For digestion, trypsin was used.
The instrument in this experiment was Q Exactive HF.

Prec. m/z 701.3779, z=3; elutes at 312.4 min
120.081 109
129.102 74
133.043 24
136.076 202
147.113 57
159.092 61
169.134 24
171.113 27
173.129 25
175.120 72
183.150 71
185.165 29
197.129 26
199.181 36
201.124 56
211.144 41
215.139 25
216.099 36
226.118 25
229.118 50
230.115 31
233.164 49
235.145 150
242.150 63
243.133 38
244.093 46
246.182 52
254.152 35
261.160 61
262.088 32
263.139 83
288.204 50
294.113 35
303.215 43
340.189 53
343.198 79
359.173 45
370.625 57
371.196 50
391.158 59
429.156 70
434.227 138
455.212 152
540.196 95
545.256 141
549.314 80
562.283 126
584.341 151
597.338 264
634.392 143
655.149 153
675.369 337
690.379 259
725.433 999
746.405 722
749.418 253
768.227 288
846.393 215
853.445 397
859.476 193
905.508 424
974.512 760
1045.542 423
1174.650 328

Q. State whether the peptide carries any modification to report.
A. Yes, carbamidomethylation on C9.

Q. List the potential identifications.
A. AAVTQLSLC(cam)LADLALQTADK
Chance of being right: 99%

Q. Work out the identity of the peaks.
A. 129.102 is y1-H2O, 133.043 is C(cam) immonium, 147.113 is y1, 242.150 is b3, 343.198 is b4, 371.196 is ADLA internal, 434.227 is y4, 545.256 is y5-NH3, 562.283 is y5, 584.341 is b6, 675.369 is y6, 746.405 is y7, 974.512 is y9, 1045.542 is y10

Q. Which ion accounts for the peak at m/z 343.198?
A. Ion: b4. m/z: 343.198. Corresponds to the first 4 residues (AAVT), charge 1+.

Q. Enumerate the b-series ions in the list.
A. b3, b4 and b6.

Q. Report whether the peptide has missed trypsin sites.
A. Missed cleavages: none.

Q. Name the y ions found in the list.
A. y1, y4, y5, y6, y7, y9 and y10.